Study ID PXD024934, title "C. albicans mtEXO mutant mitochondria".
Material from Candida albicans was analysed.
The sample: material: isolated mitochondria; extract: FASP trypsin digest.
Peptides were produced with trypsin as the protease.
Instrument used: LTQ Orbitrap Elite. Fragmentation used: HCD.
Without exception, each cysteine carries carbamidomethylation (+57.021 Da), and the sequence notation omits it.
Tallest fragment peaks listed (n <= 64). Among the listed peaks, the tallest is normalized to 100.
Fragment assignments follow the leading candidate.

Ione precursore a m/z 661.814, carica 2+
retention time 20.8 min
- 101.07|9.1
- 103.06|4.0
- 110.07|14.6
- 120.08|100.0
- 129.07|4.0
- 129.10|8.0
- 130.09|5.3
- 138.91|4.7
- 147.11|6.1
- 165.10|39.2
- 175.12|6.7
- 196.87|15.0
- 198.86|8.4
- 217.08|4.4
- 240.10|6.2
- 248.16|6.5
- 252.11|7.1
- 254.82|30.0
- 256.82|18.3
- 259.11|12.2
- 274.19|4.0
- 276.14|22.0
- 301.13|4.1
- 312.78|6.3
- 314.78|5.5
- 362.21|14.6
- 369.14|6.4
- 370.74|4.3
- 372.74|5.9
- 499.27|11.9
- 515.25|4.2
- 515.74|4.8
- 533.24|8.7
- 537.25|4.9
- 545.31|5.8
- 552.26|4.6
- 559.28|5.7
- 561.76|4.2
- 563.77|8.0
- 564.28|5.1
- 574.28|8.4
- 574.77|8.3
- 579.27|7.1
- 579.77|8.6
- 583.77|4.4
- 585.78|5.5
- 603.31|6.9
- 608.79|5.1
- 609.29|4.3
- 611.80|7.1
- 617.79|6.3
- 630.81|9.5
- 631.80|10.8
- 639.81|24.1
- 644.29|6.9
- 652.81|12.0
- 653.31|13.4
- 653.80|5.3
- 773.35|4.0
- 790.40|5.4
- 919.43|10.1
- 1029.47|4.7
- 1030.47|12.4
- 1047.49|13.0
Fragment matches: 147.11 y1, 248.16 y2, 362.21 y3, 499.27 y4, 919.43 y7, 1047.49 y8, 276.14 b2, 533.24 b4, 129.10 y1-18, 130.09 y1-17, 1029.47 y8-18, 1030.47 y8-17, 515.25 y8-18^2, 515.74 y8-17^2, 579.27 y9-18^2, 579.77 y9-17^2, 259.11 b2-17, 652.81 prec-18^2, 252.11 int. HN, 301.13 int. YH, 101.07 Imm-Q, 110.07 Imm-H, 120.08 Imm-F, 653.31 prec-18^2 M+1
First choice: FQQEQYHNTK
Estimated confidence: confident
Matched intensity: 49% | Bonds covered: 7 of 9 | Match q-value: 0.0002 | Protein match: Uncharacterized protein (CAALFM_C105790WA, A0A1D8PDP5) | Location: 55-64 | Species: Candida albicans | Precursor neutral mass: 1321.613 Da